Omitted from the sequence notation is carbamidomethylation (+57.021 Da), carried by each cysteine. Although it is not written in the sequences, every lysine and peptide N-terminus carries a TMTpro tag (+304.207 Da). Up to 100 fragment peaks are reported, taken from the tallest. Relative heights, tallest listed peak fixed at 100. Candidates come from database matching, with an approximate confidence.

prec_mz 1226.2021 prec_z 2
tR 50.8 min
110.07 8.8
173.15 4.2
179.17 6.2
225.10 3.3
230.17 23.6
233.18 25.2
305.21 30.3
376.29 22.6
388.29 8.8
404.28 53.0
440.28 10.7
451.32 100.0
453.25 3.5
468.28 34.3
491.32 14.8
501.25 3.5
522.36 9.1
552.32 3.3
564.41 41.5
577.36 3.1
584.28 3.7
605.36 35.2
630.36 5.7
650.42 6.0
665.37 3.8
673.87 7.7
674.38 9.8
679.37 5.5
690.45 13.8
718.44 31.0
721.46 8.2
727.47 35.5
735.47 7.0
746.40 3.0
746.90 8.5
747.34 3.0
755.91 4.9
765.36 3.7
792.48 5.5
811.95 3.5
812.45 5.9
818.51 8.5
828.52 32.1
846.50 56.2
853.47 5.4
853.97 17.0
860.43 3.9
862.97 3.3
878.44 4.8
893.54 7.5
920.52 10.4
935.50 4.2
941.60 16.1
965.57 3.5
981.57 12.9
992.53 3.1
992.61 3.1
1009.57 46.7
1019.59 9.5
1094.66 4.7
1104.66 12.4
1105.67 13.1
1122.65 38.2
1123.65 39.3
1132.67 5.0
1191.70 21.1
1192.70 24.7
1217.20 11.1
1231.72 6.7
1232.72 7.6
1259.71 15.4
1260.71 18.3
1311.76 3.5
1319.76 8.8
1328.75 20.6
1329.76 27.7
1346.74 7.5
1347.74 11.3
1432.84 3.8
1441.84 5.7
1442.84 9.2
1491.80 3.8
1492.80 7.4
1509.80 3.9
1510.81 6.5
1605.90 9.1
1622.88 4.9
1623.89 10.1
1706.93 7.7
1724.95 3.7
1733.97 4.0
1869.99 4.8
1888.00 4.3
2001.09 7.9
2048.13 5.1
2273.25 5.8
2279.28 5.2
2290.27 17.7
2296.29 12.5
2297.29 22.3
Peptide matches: no confident match
Neutral mass: 2450.390 Da

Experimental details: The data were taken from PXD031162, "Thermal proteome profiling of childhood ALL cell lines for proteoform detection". Species sampled: Homo sapiens. Recorded for this sample: material: cells; health: childhood B cell precursor acute lymphoblastic leukemia; extract: soluble protein after heat treatment; fraction: 56. Protein digestion was performed with trypsin. Acquisition: HCD on Q Exactive HF.